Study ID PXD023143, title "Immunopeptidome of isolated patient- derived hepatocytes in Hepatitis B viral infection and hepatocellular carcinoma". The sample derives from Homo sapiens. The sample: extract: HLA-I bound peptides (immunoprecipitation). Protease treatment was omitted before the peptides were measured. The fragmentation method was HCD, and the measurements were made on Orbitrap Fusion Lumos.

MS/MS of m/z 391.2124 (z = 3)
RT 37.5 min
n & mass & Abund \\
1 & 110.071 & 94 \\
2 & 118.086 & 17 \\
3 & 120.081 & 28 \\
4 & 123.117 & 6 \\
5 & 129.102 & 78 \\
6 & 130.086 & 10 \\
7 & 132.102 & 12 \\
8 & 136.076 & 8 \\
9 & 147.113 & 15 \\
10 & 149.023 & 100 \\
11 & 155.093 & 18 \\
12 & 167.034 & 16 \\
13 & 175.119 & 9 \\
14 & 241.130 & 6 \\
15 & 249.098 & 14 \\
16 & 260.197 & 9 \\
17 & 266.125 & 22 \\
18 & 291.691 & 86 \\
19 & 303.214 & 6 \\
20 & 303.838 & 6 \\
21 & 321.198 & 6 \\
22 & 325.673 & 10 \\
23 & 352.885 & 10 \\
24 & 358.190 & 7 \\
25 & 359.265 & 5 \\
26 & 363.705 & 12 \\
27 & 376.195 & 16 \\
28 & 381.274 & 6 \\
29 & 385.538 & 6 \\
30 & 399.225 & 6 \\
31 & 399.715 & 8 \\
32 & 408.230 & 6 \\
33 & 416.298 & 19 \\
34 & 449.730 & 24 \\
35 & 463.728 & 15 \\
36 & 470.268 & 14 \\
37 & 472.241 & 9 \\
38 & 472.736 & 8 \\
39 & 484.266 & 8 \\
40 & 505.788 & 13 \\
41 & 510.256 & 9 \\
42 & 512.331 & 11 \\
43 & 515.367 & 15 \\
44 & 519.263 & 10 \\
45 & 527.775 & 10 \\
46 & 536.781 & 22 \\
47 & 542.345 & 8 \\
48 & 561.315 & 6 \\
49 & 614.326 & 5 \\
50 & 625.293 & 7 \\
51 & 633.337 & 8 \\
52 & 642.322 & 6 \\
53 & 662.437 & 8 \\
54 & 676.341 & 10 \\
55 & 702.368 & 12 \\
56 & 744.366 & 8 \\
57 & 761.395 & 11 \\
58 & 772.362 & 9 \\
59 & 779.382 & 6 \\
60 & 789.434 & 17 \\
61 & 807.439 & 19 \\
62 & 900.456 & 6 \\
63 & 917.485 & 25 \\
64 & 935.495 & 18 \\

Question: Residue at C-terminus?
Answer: Valine, i.e. V.

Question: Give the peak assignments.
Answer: 110.071 imm(H); 118.086 y1+; 120.081 imm(F); 249.098 b2-NH3+; 266.125 b2+; 325.673 b5++; 385.538 prec-NH3+++; 463.728 b7++; 519.263 b8-NH3++; 527.775 b8++; 561.315 internal REFK; 779.382 b6+

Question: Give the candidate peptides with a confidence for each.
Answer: HQIDREFKV
Posterior probability: 99%
Likely also present: NRIKFVIKR, 3+, precursor 391.92. Ions: 175.119 y1+; 303.214 y2+; 416.298 y3+; 512.331 b4+; 515.367 y4+; 662.437 y5+